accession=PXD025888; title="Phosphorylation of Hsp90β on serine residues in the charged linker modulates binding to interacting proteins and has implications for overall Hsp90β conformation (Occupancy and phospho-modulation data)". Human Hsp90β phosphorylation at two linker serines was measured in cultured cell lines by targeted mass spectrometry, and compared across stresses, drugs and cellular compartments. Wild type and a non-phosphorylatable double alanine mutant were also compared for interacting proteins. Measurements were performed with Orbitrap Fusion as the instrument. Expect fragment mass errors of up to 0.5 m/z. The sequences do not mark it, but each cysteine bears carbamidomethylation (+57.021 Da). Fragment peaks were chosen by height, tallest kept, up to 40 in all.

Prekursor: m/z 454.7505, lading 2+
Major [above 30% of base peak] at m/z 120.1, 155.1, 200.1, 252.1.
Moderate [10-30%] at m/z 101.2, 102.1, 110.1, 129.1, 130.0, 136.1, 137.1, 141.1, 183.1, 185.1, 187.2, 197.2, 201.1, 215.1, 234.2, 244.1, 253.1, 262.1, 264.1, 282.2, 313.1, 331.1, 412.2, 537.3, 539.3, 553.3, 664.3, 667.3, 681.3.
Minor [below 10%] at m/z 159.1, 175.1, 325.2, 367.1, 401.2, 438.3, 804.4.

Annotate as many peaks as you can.
mz,ion
155.1,y1 +K(+8.01)
252.1,y2 +P
438.3,y4 +SV
553.3,y5 +D
681.3,y6 +Q
137.1,y1-18
234.2,y2-18
664.3,y6-17
200.1,a2

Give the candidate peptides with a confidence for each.
NIQDSVPK(+8.01)
Est. probability: 0.99

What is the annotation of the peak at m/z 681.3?
The ion y6 gives the peak at m/z 681.3; it corresponds to the last 6 residues (QDSVPK), charge 1+.